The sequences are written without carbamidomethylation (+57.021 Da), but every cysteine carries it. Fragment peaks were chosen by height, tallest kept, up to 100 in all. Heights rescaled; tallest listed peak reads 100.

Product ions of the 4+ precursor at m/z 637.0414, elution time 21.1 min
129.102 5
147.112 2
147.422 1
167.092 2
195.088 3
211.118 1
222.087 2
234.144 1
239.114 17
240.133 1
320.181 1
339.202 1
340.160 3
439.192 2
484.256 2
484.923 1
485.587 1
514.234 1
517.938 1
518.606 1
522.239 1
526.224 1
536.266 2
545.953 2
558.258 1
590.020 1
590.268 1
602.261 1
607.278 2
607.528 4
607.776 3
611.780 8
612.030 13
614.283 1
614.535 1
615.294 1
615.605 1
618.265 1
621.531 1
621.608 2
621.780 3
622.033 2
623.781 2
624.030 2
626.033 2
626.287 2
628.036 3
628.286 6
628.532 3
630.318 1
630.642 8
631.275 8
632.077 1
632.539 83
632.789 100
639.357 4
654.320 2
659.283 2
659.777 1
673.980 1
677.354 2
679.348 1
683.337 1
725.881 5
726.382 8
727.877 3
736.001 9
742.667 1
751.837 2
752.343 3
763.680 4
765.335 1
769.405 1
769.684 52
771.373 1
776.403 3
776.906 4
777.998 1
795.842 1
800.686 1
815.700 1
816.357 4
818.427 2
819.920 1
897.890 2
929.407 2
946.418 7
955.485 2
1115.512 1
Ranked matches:
  THTGEKPYECNLCGKSFSQSSK (99%)
Formula: C106H165N31O38S2
Calculated mass: 2544.1373 Da
Cleavages seen: 16 of 21
Order not fixed by the main ion series: G4-E5, G14-S16, S18-S20
Identified fragments:
- 632.789: parent-NH3 4+
- 632.539: parent-H2O 4+
- 769.684: y20 3+
- 239.114: b2
- 612.030: y21 4+ M+1
- 736.001: y19 3+
- 631.275: y16 3+
- 611.780: y21 4+
- 946.418: y16 2+
- 129.102: y1-H2O
- 816.357: y14 2+
- 340.160: b3
- 752.343: y13 2+ M+1
- 751.837: y13 2+
- 955.485: y9
- 621.608: b16 3+
- 654.320: b6
- 147.112: y1
- 897.890: y15 2+
- 659.283: b11 2+
- 536.266: y5
- 673.980: y17 3+
- 1115.512: y10
- 795.842: b13 2+
- 211.118: a2
- 234.144: y2
- 683.337: y6
- 526.224: b5
- 558.258: y10 2+
- 602.261: b10 2+
- 522.239: b9 2+

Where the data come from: Recorded for this sample: run type: standard. Precursors were fragmented using HCD. Source: synthetic peptides.